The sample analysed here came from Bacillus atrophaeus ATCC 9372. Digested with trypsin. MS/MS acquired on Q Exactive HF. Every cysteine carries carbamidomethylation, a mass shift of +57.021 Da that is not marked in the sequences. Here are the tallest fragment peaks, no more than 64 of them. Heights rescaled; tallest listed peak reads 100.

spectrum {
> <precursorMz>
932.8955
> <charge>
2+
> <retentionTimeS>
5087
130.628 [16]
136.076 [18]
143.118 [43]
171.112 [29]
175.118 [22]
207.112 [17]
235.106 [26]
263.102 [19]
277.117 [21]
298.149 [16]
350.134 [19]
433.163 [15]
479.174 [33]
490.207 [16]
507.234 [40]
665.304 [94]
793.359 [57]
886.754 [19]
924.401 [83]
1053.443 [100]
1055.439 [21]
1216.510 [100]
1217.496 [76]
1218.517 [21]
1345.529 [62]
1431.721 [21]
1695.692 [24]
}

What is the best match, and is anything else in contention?
* AVSDFEYEMQGTSMNR | 99%

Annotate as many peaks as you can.
136.076: immonium Y; 143.118: a2; 171.112: b2; 175.118: y1; 235.106: int(DF-CO); 263.102: int(DF); 277.117: int(FE); 350.134: int(SDF); 479.174: int(SDFE); 490.207: y4-NH3; 507.234: y4; 665.304: y6; 793.359: y7; 924.401: y8; 1053.443: y9; 1216.510: y10

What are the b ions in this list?
b2.

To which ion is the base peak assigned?
m/z 1216.510 is y10: the last 10 residues (YEMQGTSMNR), charge 1+.

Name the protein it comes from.
Phosphopantetheine adenylyltransferase (coaD, A0ABN3ZAN8), residues 92 to 107.

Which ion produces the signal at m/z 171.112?
m/z 171.112 is due to b2, that is, the first 2 residues (AV), charge 1+.